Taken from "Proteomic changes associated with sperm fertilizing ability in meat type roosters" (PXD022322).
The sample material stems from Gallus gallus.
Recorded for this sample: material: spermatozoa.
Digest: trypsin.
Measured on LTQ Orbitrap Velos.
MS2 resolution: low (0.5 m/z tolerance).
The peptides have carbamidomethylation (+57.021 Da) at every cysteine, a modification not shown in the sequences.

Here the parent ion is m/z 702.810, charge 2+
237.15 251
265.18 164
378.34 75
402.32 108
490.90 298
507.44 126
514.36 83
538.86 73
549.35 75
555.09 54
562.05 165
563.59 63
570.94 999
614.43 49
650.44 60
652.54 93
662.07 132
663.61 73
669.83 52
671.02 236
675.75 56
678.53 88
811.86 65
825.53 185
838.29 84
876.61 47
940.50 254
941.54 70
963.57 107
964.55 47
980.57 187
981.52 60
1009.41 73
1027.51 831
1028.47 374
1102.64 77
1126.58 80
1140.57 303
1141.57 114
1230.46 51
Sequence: TYISDM(ox)EM(ox)VQR, confident, 99%
Calculated mass: 1403.6061 Da; Source protein: Mitochondria-eating protein (SPATA18, E1BW58); Observed mass: 1403.605 Da; Residues the ladder does not order: none
Ions assigned: 402.32 is y3, 549.35 is y4, 678.53 is y5, 825.53 is y6, 940.50 is y7, 1027.51 is y8, 514.36 is y8 2+, 1140.57 is y9, 570.94 is y9 2+, 652.54 is y10 2+, 265.18 is b2, 378.34 is b3, 1102.64 is b9, 1230.46 is b10, 1009.41 is y8-H2O, 562.05 is y9-H2O 2+, 838.29 is b7-H2O, 237.15 is a2, 941.54 is y7 M+1, 1028.47 is y8 M+1, 1141.57 is y9 M+1